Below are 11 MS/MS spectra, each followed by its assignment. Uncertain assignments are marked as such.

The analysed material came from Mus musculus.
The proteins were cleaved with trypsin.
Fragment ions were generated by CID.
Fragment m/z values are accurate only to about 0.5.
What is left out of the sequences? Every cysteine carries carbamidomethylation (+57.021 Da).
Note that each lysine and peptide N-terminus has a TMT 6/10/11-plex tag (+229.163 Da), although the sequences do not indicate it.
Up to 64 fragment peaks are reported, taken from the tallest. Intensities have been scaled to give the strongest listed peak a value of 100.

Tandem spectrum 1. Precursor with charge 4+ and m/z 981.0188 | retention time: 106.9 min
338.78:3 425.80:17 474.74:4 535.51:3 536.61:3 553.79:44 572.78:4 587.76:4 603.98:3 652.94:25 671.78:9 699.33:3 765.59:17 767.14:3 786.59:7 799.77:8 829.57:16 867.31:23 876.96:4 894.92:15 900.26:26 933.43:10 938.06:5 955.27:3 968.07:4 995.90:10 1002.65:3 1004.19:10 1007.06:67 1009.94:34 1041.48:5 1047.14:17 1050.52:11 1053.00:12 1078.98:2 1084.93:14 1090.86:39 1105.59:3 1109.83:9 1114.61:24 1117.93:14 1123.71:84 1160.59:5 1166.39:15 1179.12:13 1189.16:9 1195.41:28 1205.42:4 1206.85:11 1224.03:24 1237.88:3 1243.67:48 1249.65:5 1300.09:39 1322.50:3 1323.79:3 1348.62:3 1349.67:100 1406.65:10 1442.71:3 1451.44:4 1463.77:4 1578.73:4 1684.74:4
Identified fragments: b(23) 2+ = 1349.67, b(17) 2+ = 1007.06, b(21) 2+ = 1243.67, b(22) 2+ = 1300.09, y(10) = 1224.03, y(6) = 765.59, y(7) = 894.92, y(10)-NH3 = 1206.85, b(18) 2+ = 1050.52, y(8) = 995.90, b(16) 2+ = 933.43, y(9) = 1109.83, b(18)-H2O 2+ = 1041.48, a(4) = 572.78, y(4)-H2O = 535.51
Rank 1: LSGLTSTLPDTVLSHLFSQ[Deamidated]EELVNNTELVQSYR - likely; alternatively LSGLTSTLPDTVLSHLFSQEELVNNTELVQSYR with an M+1 precursor - long shot
Either deamidation, or the instrument picked a heavier isotope.

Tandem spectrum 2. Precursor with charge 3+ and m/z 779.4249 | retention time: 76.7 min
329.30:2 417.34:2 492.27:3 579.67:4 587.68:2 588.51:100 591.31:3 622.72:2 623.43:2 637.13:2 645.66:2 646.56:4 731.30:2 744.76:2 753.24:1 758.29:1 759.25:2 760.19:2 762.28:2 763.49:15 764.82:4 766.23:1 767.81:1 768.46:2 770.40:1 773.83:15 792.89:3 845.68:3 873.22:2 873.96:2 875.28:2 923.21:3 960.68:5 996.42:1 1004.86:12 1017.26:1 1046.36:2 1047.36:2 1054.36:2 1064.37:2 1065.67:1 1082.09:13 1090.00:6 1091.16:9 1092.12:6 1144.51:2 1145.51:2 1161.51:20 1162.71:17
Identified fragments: y(8) 2+ = 588.51, b(9) = 1161.51, y(16) 2+ = 1004.86, b(14) 2+ = 960.68, b(3) = 591.31, b(2) = 492.27, y(15) 2+ = 923.21, b(12) 2+ = 845.68, b(5) = 762.28, y(11) 2+ = 731.30, b(6) = 875.28, b(9)-NH3 = 1144.51, y(9) 2+ = 645.66, b(9)-NH3 iso1 = 1145.51
Rank 1: VYVGNLGNN[Deamidated]GNKTELER - very likely

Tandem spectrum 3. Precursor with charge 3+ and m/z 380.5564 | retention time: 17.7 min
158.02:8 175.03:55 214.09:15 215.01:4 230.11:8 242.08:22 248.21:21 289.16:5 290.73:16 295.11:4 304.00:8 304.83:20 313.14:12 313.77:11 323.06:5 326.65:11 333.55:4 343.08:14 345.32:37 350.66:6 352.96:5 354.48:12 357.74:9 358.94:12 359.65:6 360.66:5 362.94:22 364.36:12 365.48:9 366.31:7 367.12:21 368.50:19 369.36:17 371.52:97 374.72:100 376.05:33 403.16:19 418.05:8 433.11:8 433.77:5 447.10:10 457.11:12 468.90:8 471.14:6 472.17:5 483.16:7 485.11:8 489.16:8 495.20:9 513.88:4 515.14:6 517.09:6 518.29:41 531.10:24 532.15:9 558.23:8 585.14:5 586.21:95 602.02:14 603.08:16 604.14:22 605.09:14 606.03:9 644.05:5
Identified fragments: y(1) = 175.03, y(4) = 531.10, b(1) = 367.12, b(2) 2+ = 248.21, b(3) 2+ = 304.83, y(3) = 403.16, y(4) iso1 = 532.15, b(2) = 495.20, y(1)-NH3 = 158.02, y(2) = 304.00
Rank 1: HQLQVER with an M+1 precursor - near certain

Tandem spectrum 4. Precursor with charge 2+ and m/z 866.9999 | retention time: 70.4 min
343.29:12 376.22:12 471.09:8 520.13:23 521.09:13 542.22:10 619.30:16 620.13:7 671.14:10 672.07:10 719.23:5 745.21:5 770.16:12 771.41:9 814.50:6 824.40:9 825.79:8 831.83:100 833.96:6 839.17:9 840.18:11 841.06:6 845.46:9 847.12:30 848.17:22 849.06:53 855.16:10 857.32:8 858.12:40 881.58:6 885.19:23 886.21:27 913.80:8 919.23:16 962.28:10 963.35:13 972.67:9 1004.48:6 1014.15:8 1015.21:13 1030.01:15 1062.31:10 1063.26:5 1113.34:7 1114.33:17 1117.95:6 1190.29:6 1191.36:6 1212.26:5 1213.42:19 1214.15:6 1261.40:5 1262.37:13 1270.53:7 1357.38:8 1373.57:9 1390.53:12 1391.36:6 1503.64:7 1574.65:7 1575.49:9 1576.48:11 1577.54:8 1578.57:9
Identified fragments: parent-NH3 2+ = 858.12, y(6) = 847.12, b(6) = 885.19, y(3) = 520.13, y(4) = 619.30, b(5) = 770.16, y(1) = 376.22, b(1) = 343.29, y(7) = 962.28, b(4) = 671.14, b(3) = 542.22, parent-H2O 2+ = 857.32, b(2) = 471.09, b(7) = 1014.15, y(4) iso1 = 620.13, b(8) = 1113.34, y(9) = 1190.29, b(9) = 1212.26, y(10) = 1261.40
Rank 1: LQAEVDEVVGSK with an M+1 precursor - near certain

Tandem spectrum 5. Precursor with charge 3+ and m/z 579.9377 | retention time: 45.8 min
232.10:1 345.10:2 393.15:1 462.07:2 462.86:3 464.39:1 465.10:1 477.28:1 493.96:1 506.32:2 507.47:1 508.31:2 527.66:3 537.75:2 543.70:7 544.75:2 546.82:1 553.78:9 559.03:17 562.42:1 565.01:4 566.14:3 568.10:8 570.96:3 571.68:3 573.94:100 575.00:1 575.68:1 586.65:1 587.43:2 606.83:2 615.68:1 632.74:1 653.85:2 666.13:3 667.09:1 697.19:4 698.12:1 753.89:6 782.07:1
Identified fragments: parent-H2O 3+ = 573.94, y(6) = 666.13, y(4) = 508.31, y(6) iso1 = 667.09
Rank 1: YVCDCSGTGYLGR with an M+1 precursor - likely

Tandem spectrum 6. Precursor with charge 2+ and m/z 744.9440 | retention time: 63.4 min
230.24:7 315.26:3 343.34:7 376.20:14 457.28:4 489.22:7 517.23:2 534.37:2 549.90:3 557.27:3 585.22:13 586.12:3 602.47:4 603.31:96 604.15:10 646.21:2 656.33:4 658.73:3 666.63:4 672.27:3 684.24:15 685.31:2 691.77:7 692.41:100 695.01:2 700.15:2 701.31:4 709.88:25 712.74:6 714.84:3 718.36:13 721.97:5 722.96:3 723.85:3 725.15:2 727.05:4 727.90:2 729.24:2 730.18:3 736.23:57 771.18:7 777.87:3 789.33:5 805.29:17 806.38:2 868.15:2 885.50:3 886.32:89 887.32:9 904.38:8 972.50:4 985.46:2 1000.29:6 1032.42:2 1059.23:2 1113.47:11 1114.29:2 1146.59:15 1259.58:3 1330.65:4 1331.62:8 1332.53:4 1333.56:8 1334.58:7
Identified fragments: y(3) = 603.31, b(6) = 886.32, parent-H2O 2+ = 736.23, y(5) = 805.29, y(8) = 1146.59, b(4) = 684.24, y(1) = 376.20, y(4) = 718.36, b(3) = 585.22, b(8) = 1113.47, y(3) iso1 = 604.15, y(6) = 904.38, y(2) = 489.22, b(5) = 771.18, b(7) = 1000.29, b(2) = 457.28, a(4) = 656.33, y(4)-NH3 = 701.31, b(3) iso1 = 586.12, a(1) = 315.26, a(3) = 557.27, y(7) = 1032.42, b(4) iso1 = 685.31, y(5) iso1 = 806.38, b(8) iso1 = 1114.29
Rank 1: LNQVSN[Deamidated]NIK - very likely; alternatively LNQVSNN[Deamidated]IK - long shot
Too few site-determining ions to place the modification firmly.

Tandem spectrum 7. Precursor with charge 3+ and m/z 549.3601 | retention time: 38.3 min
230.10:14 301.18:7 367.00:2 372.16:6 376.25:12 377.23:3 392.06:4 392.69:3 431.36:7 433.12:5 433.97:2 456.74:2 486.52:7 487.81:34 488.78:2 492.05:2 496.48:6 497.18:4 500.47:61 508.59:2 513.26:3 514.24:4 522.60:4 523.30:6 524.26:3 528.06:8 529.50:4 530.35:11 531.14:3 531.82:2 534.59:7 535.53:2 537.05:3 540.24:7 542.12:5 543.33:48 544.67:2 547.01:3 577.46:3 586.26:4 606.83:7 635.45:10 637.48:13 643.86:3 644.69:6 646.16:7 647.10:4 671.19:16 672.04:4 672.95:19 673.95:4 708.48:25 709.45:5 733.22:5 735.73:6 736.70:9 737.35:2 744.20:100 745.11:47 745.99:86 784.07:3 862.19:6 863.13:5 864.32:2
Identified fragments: parent-H2O 3+ = 543.33, y(4) 2+ = 487.81, y(8) 2+ = 672.95, b(5) = 671.19, y(7) 2+ = 637.48, y(1) = 376.25, b(8) 2+ = 635.45, b(1) = 301.18, b(2) = 372.16, b(5) iso1 = 672.04, y(1) iso1 = 377.23
Rank 1: AAGIEIQKK with an M+1 precursor - near certain

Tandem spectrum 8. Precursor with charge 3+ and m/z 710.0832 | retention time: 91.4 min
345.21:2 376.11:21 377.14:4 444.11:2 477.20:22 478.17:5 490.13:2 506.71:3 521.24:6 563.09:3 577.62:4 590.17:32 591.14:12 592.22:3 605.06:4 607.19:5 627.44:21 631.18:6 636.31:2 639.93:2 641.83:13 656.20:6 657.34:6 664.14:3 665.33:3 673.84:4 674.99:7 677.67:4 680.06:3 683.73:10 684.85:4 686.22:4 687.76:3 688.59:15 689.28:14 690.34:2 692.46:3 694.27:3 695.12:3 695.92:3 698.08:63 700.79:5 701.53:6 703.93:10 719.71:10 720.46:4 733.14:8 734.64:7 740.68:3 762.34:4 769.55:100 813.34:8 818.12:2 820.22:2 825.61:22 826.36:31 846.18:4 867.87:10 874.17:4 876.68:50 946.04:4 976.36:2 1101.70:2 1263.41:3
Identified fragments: b(12) 2+ = 769.55, b(14) 2+ = 876.68, y(3) = 590.17, b(13) 2+ = 826.36, y(2) = 477.20, y(1) = 376.11, b(9) 2+ = 627.44, y(4) = 689.28, y(10)-H2O 2+ = 641.83, parent-H2O 3+ = 703.93, b(11) 2+ = 719.71, b(14)-NH3 2+ or b(14)-H2O 2+ = 867.87, y(2) iso1 = 478.17, y(1) iso1 = 377.14, y(4) iso1 = 690.34
Rank 1: HNQAFLALEGQVITK with an M+1 precursor - near certain

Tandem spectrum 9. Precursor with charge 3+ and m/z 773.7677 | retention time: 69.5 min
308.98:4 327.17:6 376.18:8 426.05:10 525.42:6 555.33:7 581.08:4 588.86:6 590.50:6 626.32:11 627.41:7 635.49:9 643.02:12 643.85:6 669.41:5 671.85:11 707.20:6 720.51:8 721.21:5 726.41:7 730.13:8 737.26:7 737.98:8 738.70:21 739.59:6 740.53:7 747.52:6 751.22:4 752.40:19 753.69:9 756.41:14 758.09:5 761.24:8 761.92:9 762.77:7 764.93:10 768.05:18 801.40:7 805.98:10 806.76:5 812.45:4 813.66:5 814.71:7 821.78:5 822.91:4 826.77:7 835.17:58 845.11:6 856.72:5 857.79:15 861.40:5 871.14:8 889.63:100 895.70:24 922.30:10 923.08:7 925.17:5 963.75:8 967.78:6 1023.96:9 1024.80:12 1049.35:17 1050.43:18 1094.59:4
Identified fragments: b(14)-H2O 2+ = 889.63, y(6) = 752.40, y(9) = 1049.35, b(4) = 626.32, b(9) 2+ = 635.49, b(16) 2+ = 1023.96, y(12) 2+ = 726.41, y(9) 2+ = 525.42, y(11) 2+ = 669.41
Rank 1: AVLLLQNQCPSITEHIPR with an M+1 precursor - likely

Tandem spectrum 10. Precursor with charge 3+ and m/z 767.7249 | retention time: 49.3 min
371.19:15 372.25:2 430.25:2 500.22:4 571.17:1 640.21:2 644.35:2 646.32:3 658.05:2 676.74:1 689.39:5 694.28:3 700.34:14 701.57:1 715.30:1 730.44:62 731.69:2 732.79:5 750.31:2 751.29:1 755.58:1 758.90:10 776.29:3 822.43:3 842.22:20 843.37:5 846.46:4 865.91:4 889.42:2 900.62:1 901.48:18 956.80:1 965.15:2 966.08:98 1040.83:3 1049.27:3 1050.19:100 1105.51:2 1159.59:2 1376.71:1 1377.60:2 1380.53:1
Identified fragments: b(18) 2+ = 1050.19, b(16) 2+ = 966.08, b(11) 2+ = 730.44, y(9) = 842.22, b(15) 2+ = 901.48, y(4) = 371.19, y(9) iso1 = 843.37, y(5) = 500.22, b(14) 2+ = 865.91, b(13) 2+ = 822.43, y(4) iso1 = 372.25
Rank 1: SDAAPAASDSKPSSAEPAPS - very likely

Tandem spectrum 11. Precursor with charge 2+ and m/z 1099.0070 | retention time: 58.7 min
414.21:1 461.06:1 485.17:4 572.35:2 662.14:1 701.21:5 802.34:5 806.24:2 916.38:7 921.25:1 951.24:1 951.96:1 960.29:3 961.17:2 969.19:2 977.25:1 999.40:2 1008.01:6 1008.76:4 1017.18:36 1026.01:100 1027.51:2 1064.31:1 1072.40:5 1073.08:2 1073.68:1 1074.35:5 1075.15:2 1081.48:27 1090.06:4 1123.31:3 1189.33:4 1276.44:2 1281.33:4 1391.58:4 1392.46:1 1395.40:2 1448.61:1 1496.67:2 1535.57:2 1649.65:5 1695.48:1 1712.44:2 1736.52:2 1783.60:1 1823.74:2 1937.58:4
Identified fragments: b(7) = 916.38, b(9) = 1074.35, b(6) = 802.34, b(5) = 701.21, b(15) = 1649.65, b(12) = 1391.58, parent-H2O 2+ = 1090.06, b(10) = 1189.33, y(13) = 1281.33, b(18) = 1937.58, b(3) = 485.17, y(11) = 1123.31, y(15) = 1496.67, b(14) = 1535.57, b(17) = 1823.74, y(8) = 806.24, b(16) = 1736.52, b(11) = 1276.44, b(9) iso1 = 1075.15, y(9) = 921.25, b(13) = 1448.61, b(12) iso1 = 1392.46, y(4) = 461.06, y(6) = 662.14
Rank 1: ALASETNGTDSN[Deamidated]GSNSSNIQ - near certain